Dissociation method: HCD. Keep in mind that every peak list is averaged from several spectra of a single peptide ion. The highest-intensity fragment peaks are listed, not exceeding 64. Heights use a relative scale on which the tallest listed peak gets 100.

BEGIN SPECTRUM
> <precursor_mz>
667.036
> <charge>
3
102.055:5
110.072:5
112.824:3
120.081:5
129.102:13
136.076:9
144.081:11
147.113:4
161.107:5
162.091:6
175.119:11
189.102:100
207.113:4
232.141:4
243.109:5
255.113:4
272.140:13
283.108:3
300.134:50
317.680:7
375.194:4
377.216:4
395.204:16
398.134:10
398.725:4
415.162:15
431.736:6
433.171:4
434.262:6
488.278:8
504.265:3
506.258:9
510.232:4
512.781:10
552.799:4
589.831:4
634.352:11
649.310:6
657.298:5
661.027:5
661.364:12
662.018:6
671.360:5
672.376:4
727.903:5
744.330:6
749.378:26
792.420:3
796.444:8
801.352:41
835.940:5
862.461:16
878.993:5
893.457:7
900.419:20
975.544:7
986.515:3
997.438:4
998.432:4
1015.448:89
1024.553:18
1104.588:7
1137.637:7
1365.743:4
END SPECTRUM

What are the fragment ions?
y6 749.378, b9 1024.553, y7 862.461, precursor-NH3^3 661.364, y5 634.352, y1 175.119, b9^2 512.781, y4 506.258, b7 796.444, y8^2 488.278, y8 975.544, b10 1137.637, y5^2 317.680, y9 1104.588, y7^2 431.736, precursor-H2O^3 661.027, imm E 102.055, y15^2 878.993, b2 243.109, y9^2 552.799, y6^2 375.194, y3 377.216, b7^2 398.725, b12 1365.743, b9-NH3^2 504.265

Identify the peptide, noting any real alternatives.
NQLRLNGVELLDKETTR (prob. 99%)

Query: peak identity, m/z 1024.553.
m/z 1024.553 is identified as b9, representing the first 9 residues (NQLRLNGVE), charge 1+.

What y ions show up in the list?
y1, y3, y4, y5, y6, y7, y8, y9 and y15.

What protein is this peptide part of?
LPS-assembly lipoprotein LptE (lptE, P0ADC1), residues 53 to 69.

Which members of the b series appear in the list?
b2, b7, b9, b10 and b12.